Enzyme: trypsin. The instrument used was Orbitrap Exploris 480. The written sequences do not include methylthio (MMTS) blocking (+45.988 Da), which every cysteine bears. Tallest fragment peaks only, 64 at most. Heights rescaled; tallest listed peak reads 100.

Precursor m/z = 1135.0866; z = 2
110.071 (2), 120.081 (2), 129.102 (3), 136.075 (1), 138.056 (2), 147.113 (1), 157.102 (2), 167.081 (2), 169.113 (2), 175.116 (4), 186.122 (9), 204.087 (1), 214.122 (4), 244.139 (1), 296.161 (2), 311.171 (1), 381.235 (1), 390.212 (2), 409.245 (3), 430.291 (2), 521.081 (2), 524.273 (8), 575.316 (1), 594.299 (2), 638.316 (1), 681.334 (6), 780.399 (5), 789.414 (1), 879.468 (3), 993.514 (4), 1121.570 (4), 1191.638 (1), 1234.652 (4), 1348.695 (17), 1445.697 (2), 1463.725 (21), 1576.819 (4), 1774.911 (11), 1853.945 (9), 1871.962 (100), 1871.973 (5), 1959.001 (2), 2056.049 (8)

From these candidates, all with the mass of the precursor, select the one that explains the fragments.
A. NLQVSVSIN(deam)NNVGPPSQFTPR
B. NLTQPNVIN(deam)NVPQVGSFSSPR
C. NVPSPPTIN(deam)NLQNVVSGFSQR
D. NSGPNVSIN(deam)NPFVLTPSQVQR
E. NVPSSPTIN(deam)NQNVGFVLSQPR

Choose C, NVPSPPTIN(deam)NLQNVVSGFSQR.

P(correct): 0.98
Fragment ions: 120.081 imm F; 175.116 y1; 186.122 a2; 214.122 b2; 296.161 internal-PPT; 311.171 b3; 390.212 y3; 409.245 internal-PPTI; 524.273 internal-PPTIN(deam); 594.299 y5; 638.316 internal-PPTIN(deam)N; 681.334 y6; 780.399 y7; 789.414 b8-NH3; 879.468 y8; 993.514 y9; 1121.570 y10; 1234.652 y11; 1348.695 y12; 1463.725 y13; 1576.819 y14; 1774.911 y16; 1853.945 y17-H2O; 1871.962 y17; 1959.001 y18; 2056.049 y19